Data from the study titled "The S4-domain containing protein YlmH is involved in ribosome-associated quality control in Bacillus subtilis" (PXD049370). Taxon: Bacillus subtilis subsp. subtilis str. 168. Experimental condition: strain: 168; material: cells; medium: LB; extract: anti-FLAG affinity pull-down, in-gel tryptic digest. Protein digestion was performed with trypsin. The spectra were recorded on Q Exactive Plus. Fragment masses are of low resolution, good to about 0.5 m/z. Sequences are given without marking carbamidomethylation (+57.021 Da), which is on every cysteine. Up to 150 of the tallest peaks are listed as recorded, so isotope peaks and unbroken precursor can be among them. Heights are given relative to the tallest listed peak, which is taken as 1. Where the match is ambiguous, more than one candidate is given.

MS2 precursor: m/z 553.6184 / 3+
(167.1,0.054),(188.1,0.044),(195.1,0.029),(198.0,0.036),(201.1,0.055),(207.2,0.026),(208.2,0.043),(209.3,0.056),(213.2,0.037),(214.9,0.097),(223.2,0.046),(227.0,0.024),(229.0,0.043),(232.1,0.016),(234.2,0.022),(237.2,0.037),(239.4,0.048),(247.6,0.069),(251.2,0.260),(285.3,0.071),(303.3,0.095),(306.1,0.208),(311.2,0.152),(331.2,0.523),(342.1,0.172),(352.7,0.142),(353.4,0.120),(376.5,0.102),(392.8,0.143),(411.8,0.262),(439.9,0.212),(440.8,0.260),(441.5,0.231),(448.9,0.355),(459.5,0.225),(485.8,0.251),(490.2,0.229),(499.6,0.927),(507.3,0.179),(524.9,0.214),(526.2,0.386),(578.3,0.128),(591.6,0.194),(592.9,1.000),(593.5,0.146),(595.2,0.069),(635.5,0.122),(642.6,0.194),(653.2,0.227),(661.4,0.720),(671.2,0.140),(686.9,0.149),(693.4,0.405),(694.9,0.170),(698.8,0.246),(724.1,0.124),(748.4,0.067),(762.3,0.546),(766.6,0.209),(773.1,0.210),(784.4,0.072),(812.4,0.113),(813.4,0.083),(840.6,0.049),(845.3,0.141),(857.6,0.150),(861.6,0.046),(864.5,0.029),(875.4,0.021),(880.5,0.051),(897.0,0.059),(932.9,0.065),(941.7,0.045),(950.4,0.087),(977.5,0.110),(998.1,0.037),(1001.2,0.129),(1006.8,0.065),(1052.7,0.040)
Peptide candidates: {"QQTVVDLLTPEEMR": "probable"}
Calculated mass: 1657.8345 Da
Mass error: -0.7 ppm
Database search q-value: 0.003
Protein match: Uncharacterized RNA pseudouridine synthase YtzG (ytzG, O32068)
Location: 80-93
Taxon: Bacillus subtilis
Order taken from the database: Q1-D6, P10-E12, M13-R14
Peak labels: 306.1 = y2, 331.2 = y5 2+, 392.8 = b7 2+, 499.6 = b9 2+, 592.9 = y10-H2O 2+, 653.2 = b6-H2O, 661.4 = y5, 671.2 = b6, 762.3 = y6, 784.4 = b7, 875.4 = y7, 880.5 = b8-NH3